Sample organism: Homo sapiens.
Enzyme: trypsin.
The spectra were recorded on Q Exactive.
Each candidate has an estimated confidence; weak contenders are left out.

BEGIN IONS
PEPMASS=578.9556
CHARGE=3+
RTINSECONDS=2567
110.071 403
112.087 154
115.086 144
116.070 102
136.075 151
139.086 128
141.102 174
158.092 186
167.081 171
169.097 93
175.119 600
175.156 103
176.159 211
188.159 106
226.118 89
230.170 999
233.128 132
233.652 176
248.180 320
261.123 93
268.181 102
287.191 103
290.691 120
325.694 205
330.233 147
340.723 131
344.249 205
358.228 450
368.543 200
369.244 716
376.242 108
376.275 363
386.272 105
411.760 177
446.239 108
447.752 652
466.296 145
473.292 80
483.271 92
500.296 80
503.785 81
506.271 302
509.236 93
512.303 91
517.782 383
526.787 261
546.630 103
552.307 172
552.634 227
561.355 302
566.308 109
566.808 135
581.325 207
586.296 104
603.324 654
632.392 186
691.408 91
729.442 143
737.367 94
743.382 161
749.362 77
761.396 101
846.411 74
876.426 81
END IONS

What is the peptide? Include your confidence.
[+229.1629]-RPPQADAS[+79.9663]PPYAR - 0.99

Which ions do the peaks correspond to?
112.09 is immonium R-17, 136.08 is immonium Y, 158.09 is y1-17, 175.12 is y1, 230.17 is tag ion, 233.65 is b2-17^2, 290.69 is b3^2, 386.27 is b1, 447.75 is b6^2, 466.30 is b2-17, 483.27 is b7^2, 506.27 is y4, 509.24 is int PPQAD, 517.78 is b8-98^2, 566.31 is b9-98^2, 566.81 is b9-98^2 isotope, 586.30 is y5-17, 603.32 is y5, 691.41 is b4-17, 743.38 is y7-98

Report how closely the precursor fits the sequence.
The calculated m/z is 578.9557, so the error is -0.2 ppm.